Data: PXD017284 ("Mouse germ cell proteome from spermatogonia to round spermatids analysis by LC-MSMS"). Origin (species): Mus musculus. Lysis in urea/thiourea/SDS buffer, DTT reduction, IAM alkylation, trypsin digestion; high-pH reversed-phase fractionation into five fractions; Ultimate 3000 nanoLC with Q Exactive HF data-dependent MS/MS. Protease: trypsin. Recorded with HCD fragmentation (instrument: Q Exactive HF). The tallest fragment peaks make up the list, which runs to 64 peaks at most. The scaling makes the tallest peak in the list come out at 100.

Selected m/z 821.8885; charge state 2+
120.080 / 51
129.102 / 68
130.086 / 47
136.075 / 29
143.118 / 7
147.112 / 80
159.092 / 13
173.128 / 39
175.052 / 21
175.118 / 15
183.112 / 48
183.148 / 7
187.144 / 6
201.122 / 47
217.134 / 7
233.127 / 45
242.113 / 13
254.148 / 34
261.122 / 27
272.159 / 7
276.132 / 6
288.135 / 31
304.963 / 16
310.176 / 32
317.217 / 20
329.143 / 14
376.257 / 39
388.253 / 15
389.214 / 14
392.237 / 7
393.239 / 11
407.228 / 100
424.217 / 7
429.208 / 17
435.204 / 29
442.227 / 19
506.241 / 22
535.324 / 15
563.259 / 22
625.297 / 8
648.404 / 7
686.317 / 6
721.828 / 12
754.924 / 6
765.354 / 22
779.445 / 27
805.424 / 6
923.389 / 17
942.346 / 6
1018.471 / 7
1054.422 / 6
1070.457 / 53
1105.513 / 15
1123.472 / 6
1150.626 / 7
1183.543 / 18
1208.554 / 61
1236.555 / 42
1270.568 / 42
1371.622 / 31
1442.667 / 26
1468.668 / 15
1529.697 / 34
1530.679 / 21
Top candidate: ISATSIFFESMPYK plus a sodium ion in place of a proton (+21.982 Da), site not determined
Match confidence: 0.90
Fragment annotation:
120.080 imm F
129.102 y1-H2O
130.086 y1-NH3
136.075 imm Y
147.112 y1
173.128 a2
183.112 b2-H2O
201.122 b2
233.127 PY-CO internal
254.148 b3-H2O
261.122 PY internal
272.159 b3
310.176 y2
389.214 y3-H2O
407.228 y3
442.227 b5-H2O
625.297 y5
686.317 y11++
721.828 y12++
765.354 y13++
923.389 y7
1018.471 b9
1070.457 y8
1105.513 b10
1183.543 y9
1208.554 a11
1236.555 b11
1270.568 y10
1371.622 y11
1442.667 y12
1529.697 y13